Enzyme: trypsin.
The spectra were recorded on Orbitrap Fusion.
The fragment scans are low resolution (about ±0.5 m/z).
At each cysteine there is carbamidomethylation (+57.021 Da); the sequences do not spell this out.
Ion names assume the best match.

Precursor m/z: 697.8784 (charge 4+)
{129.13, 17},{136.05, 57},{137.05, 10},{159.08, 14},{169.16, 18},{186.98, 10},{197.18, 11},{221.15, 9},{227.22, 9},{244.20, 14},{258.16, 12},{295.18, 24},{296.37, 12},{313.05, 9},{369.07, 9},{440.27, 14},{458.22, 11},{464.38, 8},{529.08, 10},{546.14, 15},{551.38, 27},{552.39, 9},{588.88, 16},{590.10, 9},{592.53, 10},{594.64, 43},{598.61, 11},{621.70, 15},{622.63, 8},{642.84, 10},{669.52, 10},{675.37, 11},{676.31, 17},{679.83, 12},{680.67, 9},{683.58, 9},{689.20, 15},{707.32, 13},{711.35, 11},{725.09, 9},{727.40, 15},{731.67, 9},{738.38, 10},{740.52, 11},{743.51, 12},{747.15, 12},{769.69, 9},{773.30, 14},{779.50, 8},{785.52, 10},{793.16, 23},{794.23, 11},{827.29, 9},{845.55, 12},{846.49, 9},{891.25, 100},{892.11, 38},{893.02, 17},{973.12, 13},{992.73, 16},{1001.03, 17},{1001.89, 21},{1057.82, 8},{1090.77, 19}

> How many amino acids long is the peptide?
The peptide has 26 residues.

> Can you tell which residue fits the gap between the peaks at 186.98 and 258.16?
A residue mass of 71.04, that of alanine (A), matches the observed gap of 71.18.

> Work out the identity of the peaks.
244.20 -> y2 +PK | 551.38 -> y5 +PPL | 992.73 -> y9 | 743.51 -> y13++ | 793.16 -> y14++ +V | 891.25 -> y16++ +PV | 594.64 -> y16+++ | 1001.03 -> y18++ +GY | 1057.82 -> y19++ +L | 186.98 -> b2 +EG | 258.16 -> b3 +A | 675.37 -> b7 | 845.55 -> b9 +LG | 129.13 -> y1-H2O | 169.16 -> b2-H2O | 458.22 -> b5-H2O | 136.05 -> imm(Y) | 159.08 -> imm(W) | 552.39 -> y5 M+1

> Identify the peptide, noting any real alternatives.
* EGAMSAQLGYPVVGWHIANKKPPLPK: secure